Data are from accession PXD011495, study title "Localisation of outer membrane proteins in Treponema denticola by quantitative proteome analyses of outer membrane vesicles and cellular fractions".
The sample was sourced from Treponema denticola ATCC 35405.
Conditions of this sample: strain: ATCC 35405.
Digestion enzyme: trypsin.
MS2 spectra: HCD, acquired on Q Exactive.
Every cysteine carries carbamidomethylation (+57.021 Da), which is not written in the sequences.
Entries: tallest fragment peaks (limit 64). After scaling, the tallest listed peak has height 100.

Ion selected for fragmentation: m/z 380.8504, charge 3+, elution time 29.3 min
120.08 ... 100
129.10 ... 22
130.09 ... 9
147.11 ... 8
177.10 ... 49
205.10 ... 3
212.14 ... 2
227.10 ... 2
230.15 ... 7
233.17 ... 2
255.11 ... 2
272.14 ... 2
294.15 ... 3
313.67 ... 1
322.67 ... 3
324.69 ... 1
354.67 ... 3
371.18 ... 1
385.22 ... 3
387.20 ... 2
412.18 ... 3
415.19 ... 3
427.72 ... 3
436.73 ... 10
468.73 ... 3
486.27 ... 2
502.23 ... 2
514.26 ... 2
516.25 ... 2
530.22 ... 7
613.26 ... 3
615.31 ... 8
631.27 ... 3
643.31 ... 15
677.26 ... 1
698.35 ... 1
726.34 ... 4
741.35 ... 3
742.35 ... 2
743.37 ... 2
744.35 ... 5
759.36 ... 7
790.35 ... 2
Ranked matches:
1) GFIDREEM(ox)K (confidence 0.98)
Modified residues: oxidation on M8
Bond coverage: 5 of 8
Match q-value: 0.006
Organism: Treponema denticola
Observed mass: 1139.529 Da
Order not shown by the fragments: G1-F2, R5-E7
Matched peaks:
120.08 ... 100 "imm F"
129.10 ... 22 "y1-H2O"
130.09 ... 9 "y1-NH3"
147.11 ... 8 "y1"
177.10 ... 49 "a2"
205.10 ... 3 "b2"
212.14 ... 2 "?"
227.10 ... 2 "?"
230.15 ... 7 "y2-CH4SO"
233.17 ... 2 "?"
255.11 ... 2 "?"
272.14 ... 2 "DR internal"
294.15 ... 3 "y2"
313.67 ... 1 "?"
322.67 ... 3 "y5-CH4SO++"
324.69 ... 1 "?"
354.67 ... 3 "y5++"
371.18 ... 1 "?"
385.22 ... 3 "IDR internal"
387.20 ... 2 "?"
412.18 ... 3 "y6++"
415.19 ... 3 "b4-H2O"
427.72 ... 3 "?"
436.73 ... 10 "y7-CH4SO++"
468.73 ... 3 "y7++"
486.27 ... 2 "?"
502.23 ... 2 "?"
514.26 ... 2 "IDRE internal"
516.25 ... 2 "?"
530.22 ... 7 "DREE internal"
613.26 ... 3 "?"
615.31 ... 8 "?"
631.27 ... 3 "?"
643.31 ... 15 "?"
677.26 ... 1 "?"
698.35 ... 1 "?"
726.34 ... 4 "?"
741.35 ... 3 "?"
742.35 ... 2 "?"
743.37 ... 2 "?"
744.35 ... 5 "?"
759.36 ... 7 "y6-CH4SO"
790.35 ... 2 "?"